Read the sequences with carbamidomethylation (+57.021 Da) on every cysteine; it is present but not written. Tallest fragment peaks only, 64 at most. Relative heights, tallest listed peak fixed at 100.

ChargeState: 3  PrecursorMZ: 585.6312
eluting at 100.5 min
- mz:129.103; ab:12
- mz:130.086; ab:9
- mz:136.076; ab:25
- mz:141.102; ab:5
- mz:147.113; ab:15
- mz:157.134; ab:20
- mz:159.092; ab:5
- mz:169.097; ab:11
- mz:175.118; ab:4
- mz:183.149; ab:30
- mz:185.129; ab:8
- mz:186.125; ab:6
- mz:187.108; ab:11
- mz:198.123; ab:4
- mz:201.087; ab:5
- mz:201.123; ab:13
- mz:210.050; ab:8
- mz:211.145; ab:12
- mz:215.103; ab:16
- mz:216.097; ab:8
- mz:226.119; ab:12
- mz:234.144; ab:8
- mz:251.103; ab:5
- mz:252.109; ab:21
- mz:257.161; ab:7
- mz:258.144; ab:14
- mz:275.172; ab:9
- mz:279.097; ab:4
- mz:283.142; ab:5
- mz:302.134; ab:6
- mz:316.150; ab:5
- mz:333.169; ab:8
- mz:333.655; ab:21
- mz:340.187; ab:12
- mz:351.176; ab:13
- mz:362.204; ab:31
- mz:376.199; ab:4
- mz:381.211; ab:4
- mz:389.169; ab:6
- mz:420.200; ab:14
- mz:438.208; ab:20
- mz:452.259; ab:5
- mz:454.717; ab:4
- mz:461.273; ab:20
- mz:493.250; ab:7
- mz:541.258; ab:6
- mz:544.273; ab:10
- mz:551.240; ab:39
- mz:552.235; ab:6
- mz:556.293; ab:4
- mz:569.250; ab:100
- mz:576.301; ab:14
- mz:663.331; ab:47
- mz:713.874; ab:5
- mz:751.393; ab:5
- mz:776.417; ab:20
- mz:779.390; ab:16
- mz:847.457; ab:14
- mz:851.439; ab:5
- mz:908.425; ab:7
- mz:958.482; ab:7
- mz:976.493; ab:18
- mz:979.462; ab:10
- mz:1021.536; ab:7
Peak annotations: 129.103 is y1-18, 130.086 is y1-17, 147.113 is y1, 157.134 is int. AI-28, 169.097 is int. VS-18, 183.149 is int. PI-28, 185.129 is int. AI, 187.108 is int. VS, 201.087 is int. EA, 201.123 is int. IS, 211.145 is int. PI, 215.103 is int. DV, 216.097 is int. SQ, 252.109 is b2, 257.161 is y2-18, 258.144 is y2-17, 275.172 is y2, 302.134 is int. SDV, 316.150 is int. ISD, 333.169 is b3-18, 333.655 is b6^2+, 340.187 is int. PIE, 351.176 is b3, 362.204 is y3, 389.169 is int. SDVS, 420.200 is b4-18, 438.208 is b4, 454.717 is b8^2+, 461.273 is y4, 541.258 is a5, 551.240 is b5-18, 569.250 is b5, 576.301 is y5, 663.331 is y6, 751.393 is a7, 776.417 is y7, 779.390 is b7, 847.457 is y8, 908.425 is b8, 958.482 is y9-18, 976.493 is y9, 979.462 is b9
Ranked matches:
* HNVSMPIEAISDVSQK [0.99]
Mods: none; Elemental formula: C74H123N21O26S; Theoretical neutral mass: 1753.8669 Da; Error: +2.8 ppm; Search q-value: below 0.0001; Precursor neutral mass: 1753.872 Da; Order taken from the database: H1-N2

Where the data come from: Species in the dataset: Caenorhabditis elegans and Homo sapiens. Proteolysis was carried out with trypsin. Spectra were acquired by HCD fragmentation; the instrument was Q Exactive HF.